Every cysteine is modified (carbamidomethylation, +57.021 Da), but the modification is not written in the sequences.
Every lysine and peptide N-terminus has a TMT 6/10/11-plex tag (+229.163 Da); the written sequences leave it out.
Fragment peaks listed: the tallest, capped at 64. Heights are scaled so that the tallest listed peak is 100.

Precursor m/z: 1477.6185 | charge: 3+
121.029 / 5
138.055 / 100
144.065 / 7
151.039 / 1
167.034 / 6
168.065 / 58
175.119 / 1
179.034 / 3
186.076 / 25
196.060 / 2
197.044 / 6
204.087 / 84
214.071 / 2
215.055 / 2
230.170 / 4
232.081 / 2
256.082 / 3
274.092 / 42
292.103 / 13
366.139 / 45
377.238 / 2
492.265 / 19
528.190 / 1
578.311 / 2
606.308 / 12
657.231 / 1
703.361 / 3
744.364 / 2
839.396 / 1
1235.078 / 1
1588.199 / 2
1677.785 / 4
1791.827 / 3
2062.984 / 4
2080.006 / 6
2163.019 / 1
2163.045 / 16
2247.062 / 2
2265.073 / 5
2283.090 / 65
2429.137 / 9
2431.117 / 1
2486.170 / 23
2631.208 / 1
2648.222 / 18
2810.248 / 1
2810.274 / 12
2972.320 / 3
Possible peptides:
#1 FDNPPFFQN[+2350.8304]STFSFR | high, 90%
Modified residues: an N-glycan of composition HexNAc4Hex5Fuc1NeuAc2 on N9; Formula: C186[13C]4H281N28[15N]O91; Precursor error: -0.5 ppm; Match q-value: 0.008; Residues whose order the peaks leave open: P5-N9, S10-F14
Matched peaks:
* 138.055 = HexNAc fragment oxonium
* 204.087 = HexNAc oxonium
* 2283.090 = Y1
* 168.065 = HexNAc-2H2O oxonium
* 366.139 = HexHexNAc oxonium
* 274.092 = NeuAc-H2O oxonium
* 186.076 = HexNAc-H2O oxonium
* 2486.170 = Y2
* 492.265 = b2
* 2648.222 = Y3
* 292.103 = NeuAc oxonium
* 2810.274 = Y4
* 606.308 = b3
* 2429.137 = Y1+Fuc
* 144.065 = HexNAc fragment oxonium
* 2080.006 = Y0
* 230.170 = cleaved tag
* 703.361 = b4
* 2972.320 = Y5
* 377.238 = b1
* 744.364 = y6
* 578.311 = a3
* 528.190 = Hex2HexNAc oxonium
* 657.231 = HexHexNAcNeuAc oxonium
* 175.119 = y1

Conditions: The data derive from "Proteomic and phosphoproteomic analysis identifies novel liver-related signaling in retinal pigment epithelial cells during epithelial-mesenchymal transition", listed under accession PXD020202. Sample origin: Homo sapiens. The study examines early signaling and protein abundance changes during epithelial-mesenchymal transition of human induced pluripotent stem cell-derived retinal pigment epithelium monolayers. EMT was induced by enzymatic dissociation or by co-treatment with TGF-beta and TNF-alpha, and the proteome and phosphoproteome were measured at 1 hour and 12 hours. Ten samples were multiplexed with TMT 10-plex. Digest: trypsin. Note that the instrument was Q Exactive. Note that fragments of known charge are reported as if singly charged.